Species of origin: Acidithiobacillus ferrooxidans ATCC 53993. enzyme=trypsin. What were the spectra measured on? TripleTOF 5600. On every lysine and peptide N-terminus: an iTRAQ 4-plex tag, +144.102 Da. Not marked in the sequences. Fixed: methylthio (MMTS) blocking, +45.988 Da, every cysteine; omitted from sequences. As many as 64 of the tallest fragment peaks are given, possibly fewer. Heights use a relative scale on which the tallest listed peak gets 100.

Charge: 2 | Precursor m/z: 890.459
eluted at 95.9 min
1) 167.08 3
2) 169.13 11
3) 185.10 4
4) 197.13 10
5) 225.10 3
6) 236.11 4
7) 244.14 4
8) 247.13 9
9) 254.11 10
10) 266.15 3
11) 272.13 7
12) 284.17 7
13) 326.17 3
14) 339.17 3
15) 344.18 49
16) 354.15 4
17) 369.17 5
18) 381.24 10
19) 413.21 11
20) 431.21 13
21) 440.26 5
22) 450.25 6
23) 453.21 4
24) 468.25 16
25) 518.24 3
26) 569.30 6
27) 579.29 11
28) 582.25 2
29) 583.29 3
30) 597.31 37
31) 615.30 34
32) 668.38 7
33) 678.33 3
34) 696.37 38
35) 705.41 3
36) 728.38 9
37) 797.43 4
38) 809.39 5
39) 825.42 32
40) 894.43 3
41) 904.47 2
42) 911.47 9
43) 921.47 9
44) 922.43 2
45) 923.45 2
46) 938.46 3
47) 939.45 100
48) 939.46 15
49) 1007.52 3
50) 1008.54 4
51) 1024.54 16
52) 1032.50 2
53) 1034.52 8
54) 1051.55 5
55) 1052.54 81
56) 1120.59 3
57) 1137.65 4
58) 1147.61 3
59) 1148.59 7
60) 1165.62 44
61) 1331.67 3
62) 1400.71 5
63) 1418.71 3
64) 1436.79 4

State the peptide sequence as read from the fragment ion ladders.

The precursor m/z of 890.459 at charge 2+ translates to a neutral mass of 1778.903 Da.

y-ion ladder, read starting at the C-terminus, from H2O plus a proton (19.018):
y2 247.13: +228.11 = a mass that would fit D + L/I, or E + V, or M + P
y3 344.18: +97.05 = P
y4 431.21: +87.03 = S
y5 518.24: +87.03 = S
y6 615.30: +97.06 = P
y7 728.38: +113.08 = L/I
Last y ion to whole peptide (MH+): 1051.53 = residues not identified by this step

b series, read from the N-terminus, beginning at a proton (1.007):
b2 381.24: +380.23 = a mass that would fit H + V, after taking off the terminal +144.10
b4 597.31: +216.07 = a mass that would fit D + T, or E + S
b5 696.37: +99.06 = V
b6 825.42: +129.05 = E
b7 939.46: +114.04 = N
b8 1052.54: +113.08 = L/I
b9 1165.62: +113.08 = L/I

What the steps support is <380.23><216.07>VENLLPSSP<228.11>; they leave the rest open. Any L could be I.

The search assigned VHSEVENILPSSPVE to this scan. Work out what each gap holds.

380.23 Da is [iTRAQ4plex]-VH, whose residues add up to 380.229.
216.07 Da is SE, whose residues add up to 216.075.
228.11 Da is VE, whose residues add up to 228.111.
Peptide mass: 1778.917 Da (calculated).

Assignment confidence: near certain
Ions assigned: 169.13 (PV-CO internal), 197.13 (PV internal), 225.10 (HS internal), 247.13 (y2), 326.17 (y3-H2O), 344.18 (y3), 369.17 (PSSP internal), 381.24 (b2), 413.21 (y4-H2O), 431.21 (y4), 453.21 (HSEV internal), 518.24 (y5), 579.29 (b4-H2O), 597.31 (b4), 615.30 (y6), 668.38 (a5), 696.37 (b5), 728.38 (y7), 797.43 (a6), 825.42 (b6), 911.47 (a7), 921.47 (b7-H2O), 922.43 (b7-NH3), 938.46 (y9-NH3), 939.46 (b7), 1034.52 (b8-H2O), 1052.54 (b8), 1147.61 (b9-H2O), 1148.59 (b9-NH3), 1165.62 (b9), 1331.67 (b11-H2O), 1418.71 (b12-H2O)